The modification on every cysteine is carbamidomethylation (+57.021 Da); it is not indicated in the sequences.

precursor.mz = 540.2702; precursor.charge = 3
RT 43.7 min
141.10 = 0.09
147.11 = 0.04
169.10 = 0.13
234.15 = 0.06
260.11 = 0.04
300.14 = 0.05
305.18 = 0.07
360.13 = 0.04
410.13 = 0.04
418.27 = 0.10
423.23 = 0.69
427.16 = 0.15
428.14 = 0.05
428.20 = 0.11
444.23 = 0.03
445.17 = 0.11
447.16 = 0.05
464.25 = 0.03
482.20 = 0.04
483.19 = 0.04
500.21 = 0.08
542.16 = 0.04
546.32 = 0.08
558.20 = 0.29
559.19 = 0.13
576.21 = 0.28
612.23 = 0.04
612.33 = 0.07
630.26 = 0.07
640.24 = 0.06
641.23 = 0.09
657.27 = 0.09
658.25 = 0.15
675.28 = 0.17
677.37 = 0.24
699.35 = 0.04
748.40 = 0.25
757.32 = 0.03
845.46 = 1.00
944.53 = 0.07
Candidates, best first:
1. ESNNMVVPAMQLASK	confident, 99%
Modified residues: none
Protein match: MAU2 chromatid cohesion factor homolog (MAU2, Q9Y6X3)
Location: 517-531
Residues the ladder does not order: E1-N4
Peaks accounted for: 141.10 -> int PA-CO; 147.11 -> y1; 169.10 -> int PA; 234.15 -> y2; 260.11 -> int MQ; 300.14 -> int PAM; 305.18 -> y3; 360.13 -> int NNM; 418.27 -> y4; 423.23 -> y8^2; 427.16 -> b4-H2O; 428.14 -> b4-NH3; 428.20 -> int PAMQ; 444.23 -> int NMVV; 445.17 -> b4; 447.16 -> int SNNM; 464.25 -> y9-NH3^2; 546.32 -> y5; 558.20 -> b5-H2O; 576.21 -> b5; 657.27 -> b6-H2O; 658.25 -> b6-NH3; 675.28 -> b6; 677.37 -> y6; 748.40 -> y7; 757.32 -> b7-NH3; 845.46 -> y8; 944.53 -> y9

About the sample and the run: The analysed material came from Homo sapiens. The sample was digested using trypsin. The spectra were recorded with HCD fragmentation.